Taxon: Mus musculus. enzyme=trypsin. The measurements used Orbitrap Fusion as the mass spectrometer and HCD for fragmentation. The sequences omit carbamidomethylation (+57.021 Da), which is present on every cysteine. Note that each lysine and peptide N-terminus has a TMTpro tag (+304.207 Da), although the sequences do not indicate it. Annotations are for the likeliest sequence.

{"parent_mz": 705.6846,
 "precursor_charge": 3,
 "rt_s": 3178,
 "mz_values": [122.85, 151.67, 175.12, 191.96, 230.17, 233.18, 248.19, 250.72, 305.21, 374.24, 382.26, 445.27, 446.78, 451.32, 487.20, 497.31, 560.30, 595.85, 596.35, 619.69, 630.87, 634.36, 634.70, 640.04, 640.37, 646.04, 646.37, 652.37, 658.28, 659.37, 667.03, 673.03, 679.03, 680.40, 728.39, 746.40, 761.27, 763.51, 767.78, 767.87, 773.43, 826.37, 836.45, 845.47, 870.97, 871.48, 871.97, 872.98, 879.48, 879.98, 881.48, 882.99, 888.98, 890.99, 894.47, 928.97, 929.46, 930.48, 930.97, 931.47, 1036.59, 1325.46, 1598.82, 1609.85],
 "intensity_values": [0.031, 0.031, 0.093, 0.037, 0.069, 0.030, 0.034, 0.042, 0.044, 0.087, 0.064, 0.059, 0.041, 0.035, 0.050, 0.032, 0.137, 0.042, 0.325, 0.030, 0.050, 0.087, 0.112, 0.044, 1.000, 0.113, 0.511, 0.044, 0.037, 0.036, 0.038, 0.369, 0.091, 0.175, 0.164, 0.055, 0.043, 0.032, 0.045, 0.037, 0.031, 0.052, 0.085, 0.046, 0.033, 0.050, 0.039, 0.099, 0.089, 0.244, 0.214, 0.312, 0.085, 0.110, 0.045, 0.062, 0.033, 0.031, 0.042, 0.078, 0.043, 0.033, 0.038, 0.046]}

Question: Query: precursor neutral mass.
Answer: M = (m/z − 1.00728) × 3 = 2114.032 Da.

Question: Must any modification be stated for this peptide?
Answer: Yes - phosphorylation on S1 and phosphorylation on S5.

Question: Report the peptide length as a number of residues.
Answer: Residues: 13.

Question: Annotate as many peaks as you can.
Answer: y1 at 175.12, cleaved tag at 305.21, y4^2 at 382.26, b2-H3PO4 at 445.27, y5^2 at 446.78, y6^2 at 497.31, b3-H3PO4 at 560.30, y8^2 at 596.35, y9-H3PO4^2 at 630.87, b3 at 658.28, b4-H3PO4 at 659.37, prec-H3PO4^3 at 673.03, y10-H3PO4^2 at 680.40, y4 at 763.51, y12-H3PO4^2 at 773.43, b5-H3PO4 at 826.37

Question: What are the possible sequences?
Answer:
1) S[Phospho]ADVS[Phospho]PTTEGVKR 98%

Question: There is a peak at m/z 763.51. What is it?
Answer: m/z: 763.51 | Ion: y4 | Description: the last 4 residues (GVKR), charge 1+

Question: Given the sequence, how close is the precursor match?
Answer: Error in ppm: +0.6 (calculated m/z 705.6842).

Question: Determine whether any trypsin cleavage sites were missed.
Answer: Total missed: 1 (after K12).